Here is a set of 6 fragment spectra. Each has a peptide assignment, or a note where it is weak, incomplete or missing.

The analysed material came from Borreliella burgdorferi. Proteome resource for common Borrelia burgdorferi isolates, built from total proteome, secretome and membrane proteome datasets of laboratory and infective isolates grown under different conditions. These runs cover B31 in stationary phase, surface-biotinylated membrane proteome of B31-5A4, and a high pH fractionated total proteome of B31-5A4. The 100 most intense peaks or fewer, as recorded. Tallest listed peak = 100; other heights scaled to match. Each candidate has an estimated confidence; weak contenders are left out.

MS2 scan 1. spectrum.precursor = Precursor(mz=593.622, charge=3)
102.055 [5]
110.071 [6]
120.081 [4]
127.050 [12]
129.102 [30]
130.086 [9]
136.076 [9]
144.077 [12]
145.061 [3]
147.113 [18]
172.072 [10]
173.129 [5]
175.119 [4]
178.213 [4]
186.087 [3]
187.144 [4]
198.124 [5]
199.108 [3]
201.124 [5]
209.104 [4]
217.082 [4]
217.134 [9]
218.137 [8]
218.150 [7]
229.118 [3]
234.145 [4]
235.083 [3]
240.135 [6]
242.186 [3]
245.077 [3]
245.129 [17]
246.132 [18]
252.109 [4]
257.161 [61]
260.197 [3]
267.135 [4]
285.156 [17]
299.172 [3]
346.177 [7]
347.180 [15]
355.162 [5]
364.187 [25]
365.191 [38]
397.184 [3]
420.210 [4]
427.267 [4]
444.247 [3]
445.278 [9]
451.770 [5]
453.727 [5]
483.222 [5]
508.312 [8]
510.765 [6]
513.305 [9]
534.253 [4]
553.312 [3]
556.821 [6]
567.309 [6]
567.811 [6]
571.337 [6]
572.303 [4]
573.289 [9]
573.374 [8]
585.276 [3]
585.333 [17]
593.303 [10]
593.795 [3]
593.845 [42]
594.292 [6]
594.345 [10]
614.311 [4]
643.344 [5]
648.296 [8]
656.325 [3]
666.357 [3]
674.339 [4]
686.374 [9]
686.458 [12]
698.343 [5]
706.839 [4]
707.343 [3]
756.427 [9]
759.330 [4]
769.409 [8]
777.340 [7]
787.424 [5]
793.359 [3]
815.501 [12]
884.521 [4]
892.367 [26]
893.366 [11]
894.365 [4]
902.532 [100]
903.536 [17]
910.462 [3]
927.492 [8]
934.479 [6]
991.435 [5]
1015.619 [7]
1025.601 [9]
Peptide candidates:
#1 N[Deamidated]SKLEITVDENNSDAK picked at isotope +1	0.99
PTMs: deamidation on N1
Chemical formula: C72H120N20O32
Neutral mass: 1777.844 Da (M+1 peak)
Order taken from the database: N1-L4, S13-D14
Peak identities: 102.06 [immonium E], 129.10 [y1-H2O], 130.09 [y1-NH3], 147.11 [y1], 201.12 [y2-NH3], 218.15 [y2], 420.21 [y4], 444.25 [b4], 534.25 [y5], 573.29 [b5], 648.30 [y6], 686.37 [b6], 759.33 [y7-H2O], 769.41 [b7-H2O], 777.34 [y7], 787.42 [b7], 892.37 [y8], 893.37 [y8 iso1], 894.37 [y8 iso2], 991.44 [y9]

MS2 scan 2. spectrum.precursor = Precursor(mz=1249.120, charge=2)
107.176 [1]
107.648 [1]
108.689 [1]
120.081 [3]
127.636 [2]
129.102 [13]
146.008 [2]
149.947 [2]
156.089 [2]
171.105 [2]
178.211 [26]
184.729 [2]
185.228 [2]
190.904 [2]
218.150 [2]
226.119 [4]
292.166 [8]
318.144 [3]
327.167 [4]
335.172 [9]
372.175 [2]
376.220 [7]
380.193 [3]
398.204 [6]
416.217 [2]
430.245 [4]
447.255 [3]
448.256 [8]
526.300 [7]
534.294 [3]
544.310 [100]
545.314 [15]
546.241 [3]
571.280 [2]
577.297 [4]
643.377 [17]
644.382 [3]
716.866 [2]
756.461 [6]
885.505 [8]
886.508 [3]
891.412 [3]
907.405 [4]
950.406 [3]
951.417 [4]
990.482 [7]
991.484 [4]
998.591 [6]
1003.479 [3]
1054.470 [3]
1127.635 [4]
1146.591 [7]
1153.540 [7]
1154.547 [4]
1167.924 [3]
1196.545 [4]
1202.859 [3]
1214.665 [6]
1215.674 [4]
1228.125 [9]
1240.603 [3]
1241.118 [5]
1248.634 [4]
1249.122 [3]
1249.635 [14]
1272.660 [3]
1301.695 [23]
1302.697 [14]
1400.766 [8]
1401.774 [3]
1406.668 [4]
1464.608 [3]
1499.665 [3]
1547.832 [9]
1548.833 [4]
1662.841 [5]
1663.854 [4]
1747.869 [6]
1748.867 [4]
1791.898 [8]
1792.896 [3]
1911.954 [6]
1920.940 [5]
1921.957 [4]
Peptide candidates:
#1 [Acetyl]-YKIEEEDFVSSEIEIVPAGTAK picked at isotope +1	0.99
PTMs: acetylation on the N-terminus
Chemical formula: C112H174N24O40
Neutral mass: 2496.225 Da (M+1 peak)
Order taken from the database: Y1-I3, P17-A18, G19-T20, A21-K22
Peak identities: 120.08 [immonium F], 129.10 [y1-H2O], 218.15 [y2], 226.12 [PAG internal], 327.17 [PAGT internal], 372.18 [IEE internal], 376.22 [y4], 398.20 [PAGTA internal], 447.26 [b3], 526.30 [y6-H2O], 544.31 [y6], 545.31 [y6 iso1], 643.38 [y7], 644.38 [y7 iso1], 756.46 [y8], 885.51 [y9], 886.51 [y9 iso1], 998.59 [y10], 1127.64 [y11], 1214.67 [y12], 1215.67 [y12 iso1], 1248.63 [parent^2+], 1249.12 [parent^2+ iso1], 1301.70 [y13], 1302.70 [y13 iso1], 1400.77 [y14], 1401.77 [y14 iso1], 1547.83 [y15], 1548.83 [y15 iso1], 1662.84 [y16], 1663.85 [y16 iso1], 1791.90 [y17], 1792.90 [y17 iso1], 1920.94 [y18], 1921.96 [y18 iso1]

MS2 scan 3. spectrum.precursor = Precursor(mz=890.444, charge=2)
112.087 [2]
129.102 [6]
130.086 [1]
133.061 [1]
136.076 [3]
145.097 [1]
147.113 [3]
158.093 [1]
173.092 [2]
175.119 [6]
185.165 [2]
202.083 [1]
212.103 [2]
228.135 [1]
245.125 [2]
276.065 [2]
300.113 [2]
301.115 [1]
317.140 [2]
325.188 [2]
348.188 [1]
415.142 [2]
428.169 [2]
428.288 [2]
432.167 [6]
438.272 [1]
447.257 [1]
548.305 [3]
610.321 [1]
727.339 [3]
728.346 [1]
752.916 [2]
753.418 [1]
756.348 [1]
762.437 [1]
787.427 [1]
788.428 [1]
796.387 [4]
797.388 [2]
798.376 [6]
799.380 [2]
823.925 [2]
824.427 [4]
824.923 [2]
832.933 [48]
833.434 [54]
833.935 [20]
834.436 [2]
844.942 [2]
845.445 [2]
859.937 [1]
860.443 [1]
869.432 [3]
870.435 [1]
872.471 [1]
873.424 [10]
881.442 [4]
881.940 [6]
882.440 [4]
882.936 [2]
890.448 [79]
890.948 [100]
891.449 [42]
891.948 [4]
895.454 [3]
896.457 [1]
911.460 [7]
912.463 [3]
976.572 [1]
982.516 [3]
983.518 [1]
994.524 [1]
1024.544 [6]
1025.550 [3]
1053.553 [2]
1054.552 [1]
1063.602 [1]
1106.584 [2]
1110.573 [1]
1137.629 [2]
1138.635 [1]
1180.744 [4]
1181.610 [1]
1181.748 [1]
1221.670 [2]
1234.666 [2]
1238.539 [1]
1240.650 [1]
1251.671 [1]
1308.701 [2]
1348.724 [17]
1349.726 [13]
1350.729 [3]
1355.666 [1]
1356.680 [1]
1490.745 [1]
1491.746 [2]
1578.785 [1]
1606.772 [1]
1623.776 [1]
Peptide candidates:
#1 DC[Carbamidomethyl]RPNLIIAGASSYSR	0.99
PTMs: carbamidomethylation on C2
Chemical formula: C74H122N24O25S
Neutral mass: 1778.873 Da
Order taken from the database: Y14-S15
Peak identities: 112.09 [immonium R-NH3], 136.08 [immonium Y], 158.09 [y1-NH3], 175.12 [y1], 212.10 [PN internal], 228.14 [NL internal], 245.13 [y2-NH3], 276.07 [b2], 317.14 [C[Carbamidomethyl]R internal], 325.19 [PNL internal], 415.14 [b3-NH3], 432.17 [b3], 438.27 [PNLI internal], 727.34 [y7], 728.35 [a6], 752.92 [y14^2+], 753.42 [y14^2+ iso1], 756.35 [b6], 798.38 [y8], 799.38 [y8 iso1], 823.93 [y15-H2O^2+], 824.43 [y15-H2O^2+ iso1], 824.92 [y15-H2O^2+ iso2], 832.93 [y15^2+], 833.43 [y15^2+ iso1], 833.94 [y15^2+ iso2], 834.44 [y15^2+ iso3], 869.43 [b7], 870.44 [b7 iso1], 881.44 [parent-H2O^2+], 881.94 [parent-NH3^2+], 882.44 [parent-NH3^2+ iso1], 882.94 [parent-NH3^2+ iso2], 890.45 [parent^2+], 890.95 [parent^2+ iso1], 891.45 [parent^2+ iso2], 891.95 [parent^2+ iso3], 911.46 [y9], 912.46 [y9 iso1], 982.52 [b8], 983.52 [b8 iso1], 1024.54 [y10], 1025.55 [a9], 1053.55 [b9], 1054.55 [b9 iso1], 1110.57 [b10], 1137.63 [y11], 1138.64 [y11 iso1], 1181.61 [b11], 1251.67 [y12], 1348.72 [y13], 1349.73 [y13 iso1], 1350.73 [y13 iso2], 1355.67 [b13], 1356.68 [b13 iso1]

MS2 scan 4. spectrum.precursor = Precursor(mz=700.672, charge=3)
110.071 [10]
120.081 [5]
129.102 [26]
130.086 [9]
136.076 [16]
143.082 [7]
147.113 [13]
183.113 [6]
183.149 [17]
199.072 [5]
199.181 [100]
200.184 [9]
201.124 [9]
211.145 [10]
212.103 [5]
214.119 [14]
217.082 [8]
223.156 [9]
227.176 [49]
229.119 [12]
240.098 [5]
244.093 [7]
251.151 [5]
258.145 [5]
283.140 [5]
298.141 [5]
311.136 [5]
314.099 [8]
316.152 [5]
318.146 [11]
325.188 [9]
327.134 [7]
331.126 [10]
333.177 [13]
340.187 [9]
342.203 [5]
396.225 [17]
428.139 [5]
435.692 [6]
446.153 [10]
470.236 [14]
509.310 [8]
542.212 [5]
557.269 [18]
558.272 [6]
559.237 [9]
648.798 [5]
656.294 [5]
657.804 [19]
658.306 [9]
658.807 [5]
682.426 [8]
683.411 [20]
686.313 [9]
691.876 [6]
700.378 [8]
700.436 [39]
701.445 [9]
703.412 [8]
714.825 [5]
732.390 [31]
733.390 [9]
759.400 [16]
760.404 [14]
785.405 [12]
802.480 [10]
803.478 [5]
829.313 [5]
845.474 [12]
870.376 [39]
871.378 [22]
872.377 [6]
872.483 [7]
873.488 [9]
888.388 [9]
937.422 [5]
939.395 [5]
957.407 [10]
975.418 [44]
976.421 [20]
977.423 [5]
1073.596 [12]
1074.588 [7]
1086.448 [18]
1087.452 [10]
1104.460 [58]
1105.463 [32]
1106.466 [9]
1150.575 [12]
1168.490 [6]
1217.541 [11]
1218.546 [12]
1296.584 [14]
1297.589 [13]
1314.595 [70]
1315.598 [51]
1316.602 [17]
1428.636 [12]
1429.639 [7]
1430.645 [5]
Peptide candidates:
#1 LLLDSENPIESW[Oxidation]ESHGEK picked at isotope +1	0.99
PTMs: oxidation on W12
Chemical formula: C91H139N23O34
Neutral mass: 2098.994 Da (M+1 peak)
Order taken from the database: L3-E6, G16-E17
Peak identities: 110.07 [immonium H], 129.10 [y1-H2O], 130.09 [y1-NH3], 147.11 [y1], 183.15 [PI-CO internal], 199.07 [SE-H2O internal], 199.18 [a2], 200.18 [a2 iso1], 201.12 [LD-CO internal], 211.15 [PI internal], 212.10 [NP internal], 217.08 [SE internal], 227.18 [b2], 229.12 [LD internal], 244.09 [EN internal], 258.15 [y2-H2O], 316.15 [y3-NH3], 325.19 [NPI internal], 331.13 [SEN internal], 333.18 [y3], 340.19 [PIE internal], 342.20 [LLD internal], 435.69 [y7-H2O^2+], 446.15 [DSEN internal], 470.24 [y4], 557.27 [y5], 558.27 [y5 iso1], 648.80 [y11-H2O^2+], 657.80 [y11^2+], 658.31 [y11^2+ iso1], 658.81 [y11^2+ iso2], 686.31 [y6], 714.83 [y12^2+], 785.41 [b7], 870.38 [y7-H2O], 871.38 [y7-H2O iso1], 872.38 [y7-H2O iso2], 888.39 [y7], 957.41 [y8-H2O], 975.42 [y8], 976.42 [y8 iso1], 977.42 [y8 iso2], 1086.45 [y9-H2O], 1087.45 [y9-H2O iso1], 1104.46 [y9], 1105.46 [y9 iso1], 1106.47 [y9 iso2], 1217.54 [y10], 1218.55 [y10 iso1], 1296.58 [y11-H2O], 1297.59 [y11-H2O iso1], 1314.60 [y11], 1315.60 [y11 iso1], 1316.60 [y11 iso2], 1428.64 [y12], 1429.64 [y12 iso1], 1430.65 [y12 iso2]

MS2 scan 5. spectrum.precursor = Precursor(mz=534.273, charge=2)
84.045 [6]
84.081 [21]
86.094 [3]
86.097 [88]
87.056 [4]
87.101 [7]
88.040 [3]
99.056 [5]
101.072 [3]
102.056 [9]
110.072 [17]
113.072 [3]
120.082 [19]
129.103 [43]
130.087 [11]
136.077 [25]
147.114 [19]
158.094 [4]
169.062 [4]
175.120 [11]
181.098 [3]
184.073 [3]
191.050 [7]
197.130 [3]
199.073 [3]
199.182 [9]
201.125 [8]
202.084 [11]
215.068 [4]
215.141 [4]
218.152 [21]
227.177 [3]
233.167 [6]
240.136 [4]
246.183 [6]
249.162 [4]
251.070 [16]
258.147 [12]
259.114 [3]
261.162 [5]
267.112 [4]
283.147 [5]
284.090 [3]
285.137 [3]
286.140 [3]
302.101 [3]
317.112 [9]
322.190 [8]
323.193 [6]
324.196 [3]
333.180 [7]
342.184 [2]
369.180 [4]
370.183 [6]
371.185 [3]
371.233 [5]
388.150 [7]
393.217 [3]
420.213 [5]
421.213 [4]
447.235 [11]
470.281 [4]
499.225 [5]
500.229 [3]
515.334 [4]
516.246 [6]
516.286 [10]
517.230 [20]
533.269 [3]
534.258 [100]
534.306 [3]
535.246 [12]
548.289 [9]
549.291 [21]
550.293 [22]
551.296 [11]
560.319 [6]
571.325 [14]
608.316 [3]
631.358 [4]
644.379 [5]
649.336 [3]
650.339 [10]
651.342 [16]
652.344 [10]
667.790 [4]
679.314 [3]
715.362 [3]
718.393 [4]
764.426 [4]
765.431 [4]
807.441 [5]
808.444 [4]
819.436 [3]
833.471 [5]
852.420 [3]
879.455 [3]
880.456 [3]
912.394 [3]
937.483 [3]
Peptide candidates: unassigned
Neutral mass: 1066.531 Da

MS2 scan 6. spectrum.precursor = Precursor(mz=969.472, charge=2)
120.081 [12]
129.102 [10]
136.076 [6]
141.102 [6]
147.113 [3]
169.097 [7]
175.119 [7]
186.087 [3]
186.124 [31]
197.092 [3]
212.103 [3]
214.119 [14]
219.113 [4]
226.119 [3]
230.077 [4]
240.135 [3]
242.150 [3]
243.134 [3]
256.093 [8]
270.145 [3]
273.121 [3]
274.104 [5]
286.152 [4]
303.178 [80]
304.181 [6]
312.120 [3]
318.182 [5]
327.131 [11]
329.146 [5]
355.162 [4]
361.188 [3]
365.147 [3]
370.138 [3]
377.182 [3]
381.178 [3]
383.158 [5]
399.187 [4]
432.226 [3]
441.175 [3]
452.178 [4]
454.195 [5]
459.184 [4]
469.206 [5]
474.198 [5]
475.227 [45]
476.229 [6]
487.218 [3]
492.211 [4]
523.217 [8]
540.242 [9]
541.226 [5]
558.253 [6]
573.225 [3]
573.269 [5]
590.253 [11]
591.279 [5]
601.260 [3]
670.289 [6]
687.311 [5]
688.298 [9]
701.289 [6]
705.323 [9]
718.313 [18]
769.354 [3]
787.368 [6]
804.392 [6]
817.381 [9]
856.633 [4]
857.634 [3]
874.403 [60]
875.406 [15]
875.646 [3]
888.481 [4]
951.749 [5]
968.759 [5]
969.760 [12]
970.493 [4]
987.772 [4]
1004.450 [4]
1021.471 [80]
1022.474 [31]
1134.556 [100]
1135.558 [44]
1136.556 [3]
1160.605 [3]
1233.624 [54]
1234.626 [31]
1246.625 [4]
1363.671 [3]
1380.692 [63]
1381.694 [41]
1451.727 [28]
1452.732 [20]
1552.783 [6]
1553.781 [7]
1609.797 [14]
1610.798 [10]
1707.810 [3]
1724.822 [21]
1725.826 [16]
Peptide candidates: no peptide assigned
Neutral mass: 1936.929 Da